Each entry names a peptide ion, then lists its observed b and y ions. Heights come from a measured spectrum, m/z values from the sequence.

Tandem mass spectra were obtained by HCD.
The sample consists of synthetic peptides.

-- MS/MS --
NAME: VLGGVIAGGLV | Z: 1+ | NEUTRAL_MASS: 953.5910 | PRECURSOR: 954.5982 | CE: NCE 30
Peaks
m/z: 213.160; intensity: 0.15; id: b2
m/z: 231.170; intensity: 0.04; id: y2
m/z: 270.181; intensity: 0.07; id: b3
m/z: 327.203; intensity: 0.88; id: b4
m/z: 345.213; intensity: 0.05; id: y4
m/z: 416.250; intensity: 0.10; id: y5
m/z: 426.271; intensity: 1.00; id: b5
m/z: 529.334; intensity: 0.21; id: y6
m/z: 539.355; intensity: 0.30; id: b6
m/z: 610.392; intensity: 0.16; id: b7
m/z: 667.414; intensity: 0.09; id: b8
m/z: 724.435; intensity: 0.39; id: b9
m/z: 742.446; intensity: 0.04; id: y9
m/z: 837.519; intensity: 0.12; id: b10

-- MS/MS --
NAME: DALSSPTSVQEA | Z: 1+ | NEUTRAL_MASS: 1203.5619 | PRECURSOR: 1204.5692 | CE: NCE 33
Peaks
m/z: 187.071; intensity: 0.22; id: b2
m/z: 300.155; intensity: 0.50; id: b3
m/z: 347.156; intensity: 0.31; id: y3
m/z: 387.187; intensity: 0.16; id: b4
m/z: 446.225; intensity: 0.09; id: y4
m/z: 474.219; intensity: 0.19; id: b5
m/z: 533.257; intensity: 0.09; id: y5
m/z: 571.272; intensity: 0.07; id: b6
m/z: 672.320; intensity: 0.11; id: b7
m/z: 731.357; intensity: 1.00; id: y7
m/z: 759.352; intensity: 0.12; id: b8
m/z: 818.389; intensity: 0.11; id: y8
m/z: 858.420; intensity: 0.08; id: b9

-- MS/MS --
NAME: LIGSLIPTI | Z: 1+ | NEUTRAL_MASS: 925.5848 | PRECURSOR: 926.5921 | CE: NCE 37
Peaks
m/z: 132.102; intensity: 0.01; id: y1
m/z: 227.175; intensity: 0.63; id: b2
m/z: 233.150; intensity: 0.26; id: y2
m/z: 284.197; intensity: 0.16; id: b3
m/z: 330.202; intensity: 0.40; id: y3
m/z: 371.229; intensity: 1.00; id: b4
m/z: 443.286; intensity: 0.03; id: y4
m/z: 484.313; intensity: 0.16; id: b5

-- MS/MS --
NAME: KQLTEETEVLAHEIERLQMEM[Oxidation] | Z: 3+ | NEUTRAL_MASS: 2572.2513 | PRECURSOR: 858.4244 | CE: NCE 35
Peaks
m/z: 166.053; intensity: 1.00; id: y1
m/z: 257.161; intensity: 0.38; id: b2
m/z: 370.245; intensity: 0.38; id: b3
m/z: 412.194; intensity: 0.10; id: y6 2+
m/z: 426.136; intensity: 0.15; id: y3
m/z: 471.293; intensity: 0.10; id: b4
m/z: 480.238; intensity: 0.12; id: b8 2+
m/z: 529.772; intensity: 0.05; id: b9 2+
m/z: 554.195; intensity: 0.08; id: y4
m/z: 600.335; intensity: 0.12; id: b5
m/z: 666.308; intensity: 0.47; id: y10 2+
m/z: 690.362; intensity: 0.12; id: b12 2+
m/z: 701.826; intensity: 0.10; id: y11 2+
m/z: 729.378; intensity: 0.12; id: b6
m/z: 754.883; intensity: 0.23; id: b13 2+
m/z: 811.425; intensity: 0.08; id: b14 2+
m/z: 823.380; intensity: 0.18; id: y6
m/z: 830.425; intensity: 0.23; id: b7
m/z: 872.424; intensity: 0.12; id: y14 2+
m/z: 922.948; intensity: 0.12; id: y15 2+
m/z: 952.423; intensity: 0.33; id: y7
m/z: 959.468; intensity: 0.50; id: b8
m/z: 987.469; intensity: 0.12; id: y16 2+
m/z: 1051.990; intensity: 0.10; id: y17 2+
m/z: 1058.536; intensity: 0.43; id: b9
m/z: 1065.507; intensity: 0.45; id: y8
m/z: 1074.568; intensity: 0.08; id: b18 2+
m/z: 1102.514; intensity: 0.38; id: y18 2+
m/z: 1159.056; intensity: 0.45; id: y19 2+
m/z: 1171.620; intensity: 0.12; id: b10
m/z: 1194.549; intensity: 0.45; id: y9
m/z: 1223.085; intensity: 0.10; id: y20 2+
m/z: 1242.658; intensity: 0.20; id: b11
m/z: 1331.608; intensity: 0.28; id: y10
m/z: 1402.645; intensity: 0.15; id: y11

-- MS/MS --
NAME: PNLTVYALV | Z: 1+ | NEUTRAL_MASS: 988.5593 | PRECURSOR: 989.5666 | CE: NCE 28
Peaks
m/z: 212.103; intensity: 0.50; id: b2
m/z: 325.187; intensity: 1.00; id: b3
m/z: 426.235; intensity: 0.59; id: b4
m/z: 525.303; intensity: 0.68; id: b5
m/z: 688.366; intensity: 0.74; id: b6
m/z: 759.404; intensity: 0.96; id: b7
m/z: 872.488; intensity: 0.29; id: b8